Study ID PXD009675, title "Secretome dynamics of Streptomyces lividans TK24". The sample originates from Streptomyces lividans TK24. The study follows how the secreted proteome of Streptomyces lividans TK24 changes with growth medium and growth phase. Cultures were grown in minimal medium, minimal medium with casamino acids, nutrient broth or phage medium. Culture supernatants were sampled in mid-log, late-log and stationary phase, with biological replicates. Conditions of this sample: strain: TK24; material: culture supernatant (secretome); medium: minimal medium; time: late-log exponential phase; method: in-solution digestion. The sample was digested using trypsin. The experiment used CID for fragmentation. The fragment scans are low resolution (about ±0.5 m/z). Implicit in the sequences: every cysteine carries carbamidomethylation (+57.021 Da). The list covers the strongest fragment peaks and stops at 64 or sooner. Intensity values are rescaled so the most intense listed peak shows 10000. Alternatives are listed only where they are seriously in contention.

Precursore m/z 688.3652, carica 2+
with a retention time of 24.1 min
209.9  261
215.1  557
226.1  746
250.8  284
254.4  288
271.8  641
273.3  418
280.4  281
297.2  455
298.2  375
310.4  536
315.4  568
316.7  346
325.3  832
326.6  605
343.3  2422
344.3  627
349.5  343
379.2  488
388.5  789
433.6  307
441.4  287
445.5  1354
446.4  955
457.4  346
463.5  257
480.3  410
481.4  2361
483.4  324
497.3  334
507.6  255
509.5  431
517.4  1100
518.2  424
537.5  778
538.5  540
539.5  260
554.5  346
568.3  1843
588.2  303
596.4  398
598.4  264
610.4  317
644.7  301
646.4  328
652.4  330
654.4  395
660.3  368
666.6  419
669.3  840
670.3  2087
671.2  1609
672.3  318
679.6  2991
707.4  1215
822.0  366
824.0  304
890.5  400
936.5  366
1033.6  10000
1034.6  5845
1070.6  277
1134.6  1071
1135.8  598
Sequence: AGLTPNDGLGGIYK (prob. 99%)
Modified residues: none
Elemental formula: C61H98N16O20
Precursor error: +1.1 ppm
Intensity explained: 49%
From protein: Isocitrate dehydrogenase [NADP] (icd, A0ABN4DL94)
Organism: Streptomyces lividans
Residues the ladder does not order: A1-L3, P5-N6, G8-G10, G11-K14
Peak identities: y4 (480.3), y7 (707.4), y10 (1033.6), y10^2 (517.4), y11 (1134.6), b4 (343.3), b6 (554.5), b7 (669.3), b4-H2O (325.3), p-H2O^2 (679.6), y10 isotope (1034.6), y11 isotope (1135.8)